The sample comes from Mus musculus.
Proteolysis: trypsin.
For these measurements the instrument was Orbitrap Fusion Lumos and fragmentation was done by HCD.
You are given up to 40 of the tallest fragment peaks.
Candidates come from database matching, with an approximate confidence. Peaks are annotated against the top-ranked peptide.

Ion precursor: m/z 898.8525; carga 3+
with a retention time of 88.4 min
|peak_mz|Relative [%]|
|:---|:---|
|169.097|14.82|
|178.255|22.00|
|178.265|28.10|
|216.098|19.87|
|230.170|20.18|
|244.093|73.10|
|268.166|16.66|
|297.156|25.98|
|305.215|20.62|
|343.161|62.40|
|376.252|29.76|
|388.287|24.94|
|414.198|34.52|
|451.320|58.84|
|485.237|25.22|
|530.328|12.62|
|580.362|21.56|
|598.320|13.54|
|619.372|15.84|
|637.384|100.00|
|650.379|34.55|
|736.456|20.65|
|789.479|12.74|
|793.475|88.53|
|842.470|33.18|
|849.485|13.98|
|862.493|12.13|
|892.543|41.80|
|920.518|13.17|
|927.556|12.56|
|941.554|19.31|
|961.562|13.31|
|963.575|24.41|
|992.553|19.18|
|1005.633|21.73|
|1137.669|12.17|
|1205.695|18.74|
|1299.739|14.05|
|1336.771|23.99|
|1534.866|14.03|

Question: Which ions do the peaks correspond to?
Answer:
  216.098 a2
  244.093 b2
  305.215 tag ion
  343.161 b3
  414.198 b4
  451.320 y1
  485.237 b5
  580.362 y2
  598.320 b6
  619.372 y3-18
  637.384 y3
  736.456 y4
  793.475 y5
  892.543 y6
  927.556 y12^2+
  1005.633 y7

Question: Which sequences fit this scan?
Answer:
- NEVAALTAAGK[+304.2071]EVMIVGVGEK[+304.2071], probability 99%

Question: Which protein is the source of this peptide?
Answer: ATP synthase F(1) complex subunit gamma, mitochondrial (Atp5f1c, Q91VR2), residues 116 to 136.